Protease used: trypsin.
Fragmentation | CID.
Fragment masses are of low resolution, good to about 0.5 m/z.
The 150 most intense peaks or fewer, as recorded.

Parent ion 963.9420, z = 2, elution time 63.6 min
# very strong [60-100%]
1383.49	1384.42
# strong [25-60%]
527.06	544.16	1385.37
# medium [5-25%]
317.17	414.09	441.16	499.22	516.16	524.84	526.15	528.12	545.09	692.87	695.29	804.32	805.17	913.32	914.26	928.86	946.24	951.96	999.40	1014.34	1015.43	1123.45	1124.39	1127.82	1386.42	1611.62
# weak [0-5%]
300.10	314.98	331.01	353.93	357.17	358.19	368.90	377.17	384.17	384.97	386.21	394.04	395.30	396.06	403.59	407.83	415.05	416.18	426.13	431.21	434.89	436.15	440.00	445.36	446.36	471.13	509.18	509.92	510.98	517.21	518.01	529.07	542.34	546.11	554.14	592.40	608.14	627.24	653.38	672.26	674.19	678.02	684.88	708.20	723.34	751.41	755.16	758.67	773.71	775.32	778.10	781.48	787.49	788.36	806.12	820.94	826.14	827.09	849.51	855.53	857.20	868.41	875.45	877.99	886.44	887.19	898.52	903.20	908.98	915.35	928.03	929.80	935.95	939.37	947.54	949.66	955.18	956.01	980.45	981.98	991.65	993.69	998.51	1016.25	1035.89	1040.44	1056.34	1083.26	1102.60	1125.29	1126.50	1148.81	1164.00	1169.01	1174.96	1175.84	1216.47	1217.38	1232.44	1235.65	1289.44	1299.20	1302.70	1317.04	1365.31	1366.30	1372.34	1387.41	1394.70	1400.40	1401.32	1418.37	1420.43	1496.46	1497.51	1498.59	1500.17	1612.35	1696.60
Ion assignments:
y(3) +C(cam)SK	394.04
y(4) +D	509.18
y(6) +SV	695.29
y(8) +SM	913.32
y(10) +PI	1123.45
y(12) +PY	1383.49
b(3) +C(cam)GV	317.17
b(4) +N	431.21
b(5) +I	544.16
b(7) +PY	804.32
b(11)	1232.44
b(4)-NH3	414.09
b(5)-H2O	526.15
b(5)-NH3	527.06
a(5)	516.16
b(4)-NH3 M+1	415.05
b(5)-NH3 M+1	528.12
b(5) M+1	545.09
b(7) M+1	805.17
y(8) M+1	914.26
y(10) M+1	1124.39
y(12) M+1	1384.42
Candidate: C(cam)GVNIPYPISMSVDC(cam)SK 99%
Elemental formula: C81H131N21O27S3; Monoisotopic mass: 1925.8685 Da; Matched intensity: 51%; Backbone bonds with an ion: 8 of 16; Neutral mass: 1925.869 Da; Order taken from the database: C1-V3, P6-Y7, P8-I9, S10-M11, S12-V13, C15-K17